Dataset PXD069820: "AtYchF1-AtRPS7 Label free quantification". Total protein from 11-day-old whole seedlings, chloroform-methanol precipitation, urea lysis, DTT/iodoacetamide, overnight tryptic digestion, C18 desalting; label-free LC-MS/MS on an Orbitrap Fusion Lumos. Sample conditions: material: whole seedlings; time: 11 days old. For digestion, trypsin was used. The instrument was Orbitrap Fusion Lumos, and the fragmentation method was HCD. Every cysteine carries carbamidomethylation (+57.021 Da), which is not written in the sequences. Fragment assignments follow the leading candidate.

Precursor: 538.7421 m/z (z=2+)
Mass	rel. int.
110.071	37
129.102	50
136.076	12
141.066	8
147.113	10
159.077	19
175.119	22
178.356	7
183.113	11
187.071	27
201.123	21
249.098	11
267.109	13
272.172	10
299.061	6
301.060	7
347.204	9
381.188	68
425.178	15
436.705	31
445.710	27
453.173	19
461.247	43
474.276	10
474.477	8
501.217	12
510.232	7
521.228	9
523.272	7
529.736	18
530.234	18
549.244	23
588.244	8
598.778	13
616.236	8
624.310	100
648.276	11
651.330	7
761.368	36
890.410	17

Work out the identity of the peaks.
175.119 (y1) | 347.204 (y3) | 461.247 (y4) | 624.310 (y5) | 761.368 (y6) | 381.188 (y6²⁺) | 890.410 (y7) | 445.710 (y7²⁺) | 510.232 (y8²⁺) | 187.071 (b2) | 453.173 (b4) | 616.236 (b5) | 436.705 (y7-H2O²⁺) | 159.077 (a2) | 425.178 (a4) | 588.244 (a5) | 529.736 (prec-H2O²⁺) | 530.234 (prec-NH3²⁺) | 249.098 (internal-EH-H2O) | 267.109 (internal-EH) | 110.071 (H immonium) | 136.076 (Y immonium)

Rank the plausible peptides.
  GEEHYNTAR, probability 99%

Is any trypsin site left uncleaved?
Missed cleavages: none.

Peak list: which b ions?
b2, b4 and b5.

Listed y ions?
y1, y3, y4, y5, y6, y7 and y8.

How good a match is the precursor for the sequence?
Error in ppm: +1.3 (calculated m/z 538.7414).